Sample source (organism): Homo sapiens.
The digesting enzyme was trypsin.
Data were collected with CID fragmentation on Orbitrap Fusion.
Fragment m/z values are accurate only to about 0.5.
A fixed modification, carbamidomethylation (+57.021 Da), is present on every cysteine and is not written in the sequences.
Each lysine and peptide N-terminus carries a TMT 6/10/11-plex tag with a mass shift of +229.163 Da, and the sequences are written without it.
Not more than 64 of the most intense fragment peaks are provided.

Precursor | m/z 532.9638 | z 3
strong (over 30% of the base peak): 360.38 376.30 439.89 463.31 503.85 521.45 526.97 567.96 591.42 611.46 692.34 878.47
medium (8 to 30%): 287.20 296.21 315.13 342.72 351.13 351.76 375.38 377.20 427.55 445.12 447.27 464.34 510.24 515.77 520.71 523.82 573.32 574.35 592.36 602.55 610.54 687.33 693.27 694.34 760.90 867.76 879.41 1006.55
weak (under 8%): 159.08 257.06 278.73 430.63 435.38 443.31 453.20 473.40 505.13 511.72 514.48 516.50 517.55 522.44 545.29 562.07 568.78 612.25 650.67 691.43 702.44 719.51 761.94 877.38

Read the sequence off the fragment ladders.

A precursor at m/z 532.9638 with charge 3+ means a neutral mass of 1595.870 Da.

The y series goes from the C-terminus, and its starting value is water plus a proton (19.018):
y1 376.30: +357.28 = K(+229.16)
y2 463.31: +87.01 = S
y3 591.42: +128.11 = Q
y4 719.51: +128.09 = Q
Whole peptide (MH+) minus the last y ion: 877.37 = a gap that this step does not resolve

b ions, from the N-terminus, starting at a proton (1.007):
b(n) 545.29: +544.28 = tentatively E + W, after taking off the terminal +229.16, order unknown
b(n) 692.34: +147.05 = F
b(n) 878.47: +186.13 = W
b(n) 1006.55: +128.08 = Q
Last b ion to MH+ minus water: 572.32 = a gap that this step does not resolve

That gives (544.28 Da)FWQQSK; these steps do not settle the rest.

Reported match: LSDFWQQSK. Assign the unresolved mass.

544.28 = (+229.16)-LSD (calculated 544.306)
The whole peptide comes to 1595.871 Da, against 1595.870 measured.

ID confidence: 99%
Peak annotations: imm W = 159.08 | y3^2 = 296.21 | y4^2 = 360.38 | y1 = 376.30 | y1 M+1 = 377.20 | b5^2 = 439.89 | y5^2 = 453.20 | y2 = 463.31 | y2 M+1 = 464.34 | b6^2 = 503.85 | b3 = 545.29 | b7^2 = 567.96 | y3-H2O = 573.32 | y3 = 591.42 | y3 M+1 = 592.36 | b8-H2O^2 = 602.55 | b8^2 = 611.46 | b4 = 692.34 | b4 M+1 = 693.27 | y4-NH3 = 702.44 | y4 = 719.51 | b5 = 878.47 | b5 M+1 = 879.41 | b6 = 1006.55